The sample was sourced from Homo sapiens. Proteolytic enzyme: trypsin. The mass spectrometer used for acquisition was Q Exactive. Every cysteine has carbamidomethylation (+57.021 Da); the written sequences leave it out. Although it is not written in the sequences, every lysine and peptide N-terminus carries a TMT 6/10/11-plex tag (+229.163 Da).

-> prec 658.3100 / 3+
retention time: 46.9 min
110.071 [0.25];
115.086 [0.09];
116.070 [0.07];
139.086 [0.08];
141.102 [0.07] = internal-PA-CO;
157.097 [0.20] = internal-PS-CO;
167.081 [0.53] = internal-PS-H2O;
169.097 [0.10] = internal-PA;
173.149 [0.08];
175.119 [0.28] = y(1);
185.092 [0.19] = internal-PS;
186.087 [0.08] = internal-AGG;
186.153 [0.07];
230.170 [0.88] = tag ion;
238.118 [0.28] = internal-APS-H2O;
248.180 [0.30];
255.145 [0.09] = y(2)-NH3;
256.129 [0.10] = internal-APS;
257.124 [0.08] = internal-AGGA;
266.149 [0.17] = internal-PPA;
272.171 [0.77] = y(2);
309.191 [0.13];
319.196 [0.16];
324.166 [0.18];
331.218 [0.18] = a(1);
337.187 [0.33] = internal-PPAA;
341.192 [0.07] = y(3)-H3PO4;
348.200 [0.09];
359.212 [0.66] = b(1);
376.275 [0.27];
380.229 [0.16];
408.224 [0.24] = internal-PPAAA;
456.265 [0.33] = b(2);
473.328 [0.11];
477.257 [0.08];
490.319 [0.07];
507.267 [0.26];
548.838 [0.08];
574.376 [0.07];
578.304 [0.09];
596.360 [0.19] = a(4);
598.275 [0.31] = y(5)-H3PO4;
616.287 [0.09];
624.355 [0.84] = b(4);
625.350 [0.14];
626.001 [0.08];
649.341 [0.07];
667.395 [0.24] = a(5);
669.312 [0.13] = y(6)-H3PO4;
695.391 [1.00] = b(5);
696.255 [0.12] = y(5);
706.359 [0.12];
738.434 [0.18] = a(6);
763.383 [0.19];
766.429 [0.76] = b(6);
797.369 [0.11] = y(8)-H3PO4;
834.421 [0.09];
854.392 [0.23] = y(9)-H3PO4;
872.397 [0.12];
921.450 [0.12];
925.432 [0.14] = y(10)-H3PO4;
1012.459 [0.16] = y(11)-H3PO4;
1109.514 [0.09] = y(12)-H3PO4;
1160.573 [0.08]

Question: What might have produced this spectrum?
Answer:
* EPPAAAPSAGGAAPCS[Phospho]PR (prob. 99%)

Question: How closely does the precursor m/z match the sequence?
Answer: Expected m/z 658.3098; deviation +0.3 ppm.